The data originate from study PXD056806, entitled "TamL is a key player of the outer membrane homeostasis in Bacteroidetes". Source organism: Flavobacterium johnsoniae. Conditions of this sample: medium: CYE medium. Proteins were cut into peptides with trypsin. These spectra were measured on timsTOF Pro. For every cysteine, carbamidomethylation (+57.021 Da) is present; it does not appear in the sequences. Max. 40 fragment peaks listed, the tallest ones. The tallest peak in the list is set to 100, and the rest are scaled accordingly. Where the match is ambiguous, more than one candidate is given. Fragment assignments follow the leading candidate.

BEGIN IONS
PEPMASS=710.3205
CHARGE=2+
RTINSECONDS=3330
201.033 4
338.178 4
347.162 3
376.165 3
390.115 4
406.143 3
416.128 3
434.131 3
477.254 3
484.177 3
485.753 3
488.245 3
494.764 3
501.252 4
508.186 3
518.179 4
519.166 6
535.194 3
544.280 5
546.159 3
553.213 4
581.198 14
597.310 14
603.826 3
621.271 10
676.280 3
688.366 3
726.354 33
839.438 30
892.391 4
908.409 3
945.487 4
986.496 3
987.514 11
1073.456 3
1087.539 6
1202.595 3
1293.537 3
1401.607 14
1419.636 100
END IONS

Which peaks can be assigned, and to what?
347.162 → y3+
416.128 → b4-H2O+
434.131 → b4+
544.280 → y9++
581.198 → b5+
597.310 → y5+
676.280 → b6-H2O+
726.354 → y6+
839.438 → y7+
986.496 → y8+
1073.456 → b9+
1087.539 → y9+
1202.595 → y10+

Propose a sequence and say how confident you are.
CGDTFLELHGDR
Certainty: 99%

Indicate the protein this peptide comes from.
Acetyl-coenzyme A carboxylase carboxyl transferase subunit alpha (accA, A5FNY7), residues 78 to 89.

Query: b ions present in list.
b4, b5 and b9.

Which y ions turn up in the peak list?
y3, y5, y6, y7, y8, y9 and y10.